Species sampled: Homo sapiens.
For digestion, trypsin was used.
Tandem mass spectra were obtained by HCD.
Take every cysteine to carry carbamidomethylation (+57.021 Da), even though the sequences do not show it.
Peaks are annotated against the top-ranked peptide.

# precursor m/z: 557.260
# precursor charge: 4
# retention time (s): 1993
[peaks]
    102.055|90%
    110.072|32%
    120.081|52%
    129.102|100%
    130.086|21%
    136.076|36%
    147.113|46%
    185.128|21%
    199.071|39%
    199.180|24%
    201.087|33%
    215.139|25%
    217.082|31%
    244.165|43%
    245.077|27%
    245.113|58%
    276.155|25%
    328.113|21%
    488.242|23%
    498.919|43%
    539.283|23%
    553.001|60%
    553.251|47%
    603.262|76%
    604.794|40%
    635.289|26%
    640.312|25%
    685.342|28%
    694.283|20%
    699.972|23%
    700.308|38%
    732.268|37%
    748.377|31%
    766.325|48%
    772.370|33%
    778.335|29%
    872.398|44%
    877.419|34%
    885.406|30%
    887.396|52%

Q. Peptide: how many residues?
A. It has 19 residues.

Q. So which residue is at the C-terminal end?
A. Lysine (K).

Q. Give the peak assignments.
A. 147.113 y_1 +K | 276.155 y_2 +E | 635.289 y_5 +TEE | 748.377 y_6 +L | 877.419 y_7 +E | 604.794 y_10²⁺ +PPH | 640.312 y_11²⁺ +A | 498.919 y_13³⁺ +SK | 699.972 y_18³⁺ | 732.268 b_6 | 129.102 y_1-H2O | 130.086 y_1-NH3 | 553.001 p-NH3⁴⁺ | 102.055 immonium E | 110.072 immonium H | 553.251 p-NH3⁴⁺ M+1 | 700.308 y_18³⁺ M+1

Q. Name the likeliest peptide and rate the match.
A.
1) KDEEN(deam)DSKAPPHELTEEEK (confidence 95%)
2) KDEENDSKAPPHELTEEEK at M+1 (confidence 5%)